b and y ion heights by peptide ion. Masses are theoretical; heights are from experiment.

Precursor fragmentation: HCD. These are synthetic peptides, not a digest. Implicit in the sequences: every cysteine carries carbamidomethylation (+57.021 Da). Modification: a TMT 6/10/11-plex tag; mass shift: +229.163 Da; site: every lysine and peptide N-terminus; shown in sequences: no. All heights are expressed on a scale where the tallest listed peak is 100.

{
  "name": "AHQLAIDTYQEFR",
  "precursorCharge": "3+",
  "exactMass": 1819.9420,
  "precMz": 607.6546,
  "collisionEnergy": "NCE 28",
  "mzs": [175.119, 219.637, 283.666, 301.207, 322.187, 340.208, 371.680, 375.727, 432.269, 438.266, 451.230, 489.782, 536.259, 540.306, 566.325, 579.289, 679.409, 742.352, 750.446, 843.400, 863.530, 958.427, 1071.510, 1142.548, 1255.632],
  "intensities": [3, 2, 88, 2, 7, 74, 1, 100, 8, 22, 4, 18, 1, 5, 13, 9, 4, 8, 8, 12, 1, 24, 13, 12, 2],
  "ion": ["y1", "b2^2", "b3^2", "b1", "y2", "b4^2", "y5^2", "b5^2", "b6^2", "b2", "y3", "b7^2", "y8^2", "b8^2", "b3", "y4", "b4", "y5", "b5", "y6", "b6", "y7", "y8", "y9", "y10"]
}

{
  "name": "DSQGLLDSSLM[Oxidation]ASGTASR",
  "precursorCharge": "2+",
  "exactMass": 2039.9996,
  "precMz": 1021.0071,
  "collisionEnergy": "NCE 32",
  "mzs": [175.119, 262.151, 333.188, 345.197, 432.229, 491.257, 560.288, 578.289, 617.309, 649.326, 730.393, 796.362, 843.477, 958.504, 996.478, 1045.536, 1083.510, 1132.568, 1198.537, 1245.652, 1311.621],
  "intensities": [19, 4, 11, 49, 18, 11, 36, 12, 16, 10, 34, 6, 26, 100, 5, 5, 34, 8, 8, 8, 5],
  "ion": ["y1", "y2", "y3", "b1", "b2", "y5", "b3", "y6", "b4", "y7", "b5", "y8", "b6", "b7", "y10", "b8", "y11", "b9", "y12", "b10", "y13"]
}

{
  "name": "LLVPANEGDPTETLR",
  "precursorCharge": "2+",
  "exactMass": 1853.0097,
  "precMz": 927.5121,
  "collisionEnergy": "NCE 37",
  "mzs": [175.119, 288.203, 343.254, 389.251, 456.338, 518.293, 555.407, 716.394, 723.497, 837.540, 888.442, 1131.528, 1138.631, 1202.565, 1299.618, 1398.686, 1511.770],
  "intensities": [17, 4, 71, 11, 100, 2, 48, 81, 2, 1, 3, 1, 5, 1, 20, 3, 3],
  "ion": ["y1", "y2", "b1", "y3", "b2", "y4", "b3", "y6", "b5", "b6", "y8", "y10", "b9", "y11", "y12", "y13", "y14"]
}

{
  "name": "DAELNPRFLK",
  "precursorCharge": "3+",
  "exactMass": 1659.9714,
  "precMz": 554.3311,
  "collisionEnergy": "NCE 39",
  "mzs": [345.197, 376.276, 416.234, 445.295, 489.360, 502.316, 513.282, 545.277, 558.858, 586.817, 623.379, 636.428, 643.359, 658.361, 658.898, 772.404],
  "intensities": [46, 77, 23, 35, 42, 7, 21, 100, 43, 5, 6, 53, 5, 48, 62, 47],
  "ion": ["b1", "y1", "b2", "y5^2", "y2", "y6^2", "b7^2", "b3", "y7^2", "b8^2", "y8^2", "y3", "b9^2", "b4", "y9^2", "b5"]
}

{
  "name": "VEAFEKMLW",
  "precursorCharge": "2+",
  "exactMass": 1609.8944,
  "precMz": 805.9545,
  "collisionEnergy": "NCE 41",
  "mzs": [329.239, 458.281, 529.318, 581.847, 647.367, 676.387, 703.910, 805.429, 935.522, 1082.591, 1153.628, 1282.670],
  "intensities": [56, 100, 71, 70, 46, 51, 12, 100, 15, 11, 10, 18],
  "ion": ["b1", "b2", "b3", "b6^2", "b7^2", "b4", "b8^2", "b5", "y5", "y6", "y7", "y8"]
}

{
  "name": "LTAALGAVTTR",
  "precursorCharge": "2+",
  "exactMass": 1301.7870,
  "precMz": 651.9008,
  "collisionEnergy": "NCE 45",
  "mzs": [175.119, 276.167, 343.254, 359.216, 377.214, 444.302, 476.283, 515.339, 547.320, 586.376, 604.341, 699.460, 717.425, 756.482, 788.462, 827.519, 859.500, 926.587, 960.547],
  "intensities": [83, 19, 61, 2, 12, 40, 7, 57, 4, 100, 15, 26, 12, 82, 13, 39, 15, 5, 24],
  "ion": ["y1", "y2", "b1", "y7^2", "y3", "b2", "y4", "b3", "y5", "b4", "y6", "b5", "y7", "b6", "y8", "b7", "y9", "b8", "y10"]
}